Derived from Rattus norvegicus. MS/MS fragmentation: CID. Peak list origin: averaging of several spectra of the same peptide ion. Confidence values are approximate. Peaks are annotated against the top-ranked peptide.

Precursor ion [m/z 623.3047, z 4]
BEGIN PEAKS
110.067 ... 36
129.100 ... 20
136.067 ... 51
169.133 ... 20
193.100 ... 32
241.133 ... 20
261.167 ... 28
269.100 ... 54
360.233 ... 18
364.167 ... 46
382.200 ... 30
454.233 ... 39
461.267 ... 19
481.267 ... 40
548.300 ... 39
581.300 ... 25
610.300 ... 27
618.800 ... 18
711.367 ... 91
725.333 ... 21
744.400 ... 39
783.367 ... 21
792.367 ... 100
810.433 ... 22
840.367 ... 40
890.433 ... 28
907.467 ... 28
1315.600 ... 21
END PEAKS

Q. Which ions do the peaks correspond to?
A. 360.233 [y3] | 461.267 [y4] | 548.300 [y5] | 711.367 [y6] | 810.433 [y7] | 907.467 [y8] | 454.233 [y8++] | 744.400 [y13++] | 269.100 [b2] | 382.200 [b3] | 481.267 [b4] | 241.133 [b4++] | 610.300 [b5] | 725.333 [b6] | 840.367 [b7] | 792.367 [b13++] | 890.433 [b15++] | 129.100 [y1-H2O] | 364.167 [b3-H2O] | 783.367 [b13-H2O++] | 110.067 [a1] | 618.800 [precursor-H2O++++]

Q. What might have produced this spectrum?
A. HMLVEDDYTRPPEPVYSTVNK (almost certain)

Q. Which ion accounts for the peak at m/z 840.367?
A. m/z 840.367 is due to b7, that is, the first 7 residues (HMLVEDD), charge 1+.

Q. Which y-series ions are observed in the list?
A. y3, y4, y5, y6, y7, y8 and y13.

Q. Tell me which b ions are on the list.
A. b2, b3, b4, b5, b6, b7, b13 and b15.